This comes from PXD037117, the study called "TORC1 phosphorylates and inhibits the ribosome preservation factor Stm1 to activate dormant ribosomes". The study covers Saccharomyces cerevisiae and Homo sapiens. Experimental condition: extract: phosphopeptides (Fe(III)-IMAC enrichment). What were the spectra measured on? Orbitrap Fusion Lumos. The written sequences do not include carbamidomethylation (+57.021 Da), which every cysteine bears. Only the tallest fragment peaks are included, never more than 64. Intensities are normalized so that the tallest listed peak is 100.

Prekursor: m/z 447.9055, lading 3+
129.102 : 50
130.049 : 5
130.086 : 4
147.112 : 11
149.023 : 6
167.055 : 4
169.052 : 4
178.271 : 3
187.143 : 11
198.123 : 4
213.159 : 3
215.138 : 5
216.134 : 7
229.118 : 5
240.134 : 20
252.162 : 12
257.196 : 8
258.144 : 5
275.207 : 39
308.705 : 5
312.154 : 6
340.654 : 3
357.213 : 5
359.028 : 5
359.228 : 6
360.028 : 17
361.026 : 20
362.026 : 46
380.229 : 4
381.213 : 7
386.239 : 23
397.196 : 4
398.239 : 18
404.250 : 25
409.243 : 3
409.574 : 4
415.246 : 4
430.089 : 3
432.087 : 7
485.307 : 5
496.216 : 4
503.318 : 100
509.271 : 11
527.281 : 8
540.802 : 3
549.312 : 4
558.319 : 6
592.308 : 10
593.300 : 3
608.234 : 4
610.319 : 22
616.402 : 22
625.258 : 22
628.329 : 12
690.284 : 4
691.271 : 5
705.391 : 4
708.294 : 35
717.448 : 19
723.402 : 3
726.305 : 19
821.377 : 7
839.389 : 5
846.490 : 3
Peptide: KSS(ph)LETIVEKK
P(correct): 80%
Alternative assignments: KS(ph)SLETIVEKK (15%)
Too few site-determining ions to place the modification firmly.
Labelled peaks for the leading candidate: {"147.112": "y1", "275.207": "y2", "404.250": "y3", "503.318": "y4", "252.162": "y4(2+)", "616.402": "y5", "308.705": "y5(2+)", "717.448": "y6", "359.228": "y6(2+)", "846.490": "y7", "216.134": "b2", "496.216": "b4", "625.258": "b5", "726.305": "b6", "839.389": "b7", "129.102": "y1-H2O", "130.086": "y1-NH3", "257.196": "y2-H2O", "386.239": "y3-H2O", "485.307": "y4-H2O", "558.319": "y10-H3PO4(2+)", "198.123": "b2-H2O", "398.239": "b4-H3PO4", "527.281": "b5-H3PO4", "608.234": "b5-NH3", "628.329": "b6-H3PO4", "708.294": "b6-H2O", "821.377": "b7-H2O", "549.312": "b10-H3PO4(2+)", "415.246": "prec-H3PO4(3+)", "187.143": "internal TI-CO", "213.159": "internal IV", "215.138": "internal TI", "229.118": "internal VE", "240.134": "internal EK-H2O", "258.144": "internal EK", "357.213": "internal VEK"}